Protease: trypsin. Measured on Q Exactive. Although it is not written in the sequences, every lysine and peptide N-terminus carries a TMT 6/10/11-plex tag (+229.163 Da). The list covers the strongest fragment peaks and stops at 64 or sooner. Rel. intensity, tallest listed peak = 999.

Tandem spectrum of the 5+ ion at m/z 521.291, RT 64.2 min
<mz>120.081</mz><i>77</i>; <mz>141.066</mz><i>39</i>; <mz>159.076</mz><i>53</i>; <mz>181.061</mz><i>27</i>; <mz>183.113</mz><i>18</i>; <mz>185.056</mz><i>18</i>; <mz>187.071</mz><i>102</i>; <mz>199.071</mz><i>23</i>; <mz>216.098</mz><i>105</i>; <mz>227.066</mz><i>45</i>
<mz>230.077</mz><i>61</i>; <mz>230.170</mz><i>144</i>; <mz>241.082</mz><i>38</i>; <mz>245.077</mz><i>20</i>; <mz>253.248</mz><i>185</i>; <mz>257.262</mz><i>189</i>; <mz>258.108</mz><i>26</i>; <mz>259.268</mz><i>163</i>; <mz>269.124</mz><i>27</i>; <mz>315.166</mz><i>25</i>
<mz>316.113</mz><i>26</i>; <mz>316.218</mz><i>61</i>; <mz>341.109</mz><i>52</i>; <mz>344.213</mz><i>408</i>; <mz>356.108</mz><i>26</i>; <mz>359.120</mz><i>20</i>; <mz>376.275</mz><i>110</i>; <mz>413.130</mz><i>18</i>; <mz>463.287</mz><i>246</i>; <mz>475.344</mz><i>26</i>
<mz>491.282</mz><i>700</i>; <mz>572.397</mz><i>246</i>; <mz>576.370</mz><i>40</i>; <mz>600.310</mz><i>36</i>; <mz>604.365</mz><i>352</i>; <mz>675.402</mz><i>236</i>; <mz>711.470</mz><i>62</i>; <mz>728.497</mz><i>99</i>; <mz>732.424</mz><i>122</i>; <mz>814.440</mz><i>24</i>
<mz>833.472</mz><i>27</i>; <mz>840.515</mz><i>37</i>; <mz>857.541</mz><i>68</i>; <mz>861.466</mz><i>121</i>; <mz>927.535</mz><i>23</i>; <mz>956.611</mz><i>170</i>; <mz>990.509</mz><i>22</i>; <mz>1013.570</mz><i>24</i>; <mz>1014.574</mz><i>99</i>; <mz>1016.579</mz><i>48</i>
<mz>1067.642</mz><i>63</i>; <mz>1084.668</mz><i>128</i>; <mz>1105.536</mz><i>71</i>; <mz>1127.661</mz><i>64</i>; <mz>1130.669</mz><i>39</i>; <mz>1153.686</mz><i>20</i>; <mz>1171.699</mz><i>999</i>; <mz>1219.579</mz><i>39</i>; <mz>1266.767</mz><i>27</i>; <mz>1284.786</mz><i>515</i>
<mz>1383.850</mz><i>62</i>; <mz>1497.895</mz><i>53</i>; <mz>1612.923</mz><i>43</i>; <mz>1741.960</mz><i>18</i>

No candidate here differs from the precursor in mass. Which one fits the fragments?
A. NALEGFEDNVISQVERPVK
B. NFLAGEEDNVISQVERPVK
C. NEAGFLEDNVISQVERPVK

B - NFLAGEEDNVISQVERPVK.

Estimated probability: 0.99
Peak annotations: immonium F = 120.081 | internal-GE-CO = 159.076 | internal-GE = 187.071 | internal-SQ = 216.098 | internal-ED-H2O = 227.066 | internal-DN = 230.077 | whole tag = 230.170 | internal-ED = 245.077 | internal-AGE = 258.108 | internal-SQV = 315.166 | internal-GEE = 316.113 | a1 = 316.218 | internal-EDN-H2O = 341.109 | b1 = 344.213 | internal-EDN = 359.120 | y1 = 376.275 | a2 = 463.287 | y2 = 475.344 | b2 = 491.282 | y3 = 572.397 | a3 = 576.370 | b3 = 604.365 | b4 = 675.402 | y4-NH3 = 711.470 | y4 = 728.497 | b5 = 732.424 | a6 = 833.472 | y5-NH3 = 840.515 | y5 = 857.541 | b6 = 861.466 | y6 = 956.611 | b7 = 990.509 | y7-NH3 = 1067.642 | y7 = 1084.668 | b8 = 1105.536 | y8-H2O = 1153.686 | y8 = 1171.699 | b9 = 1219.579 | y9-H2O = 1266.767 | y9 = 1284.786 | y10 = 1383.850 | y11 = 1497.895 | y12 = 1612.923 | y13 = 1741.960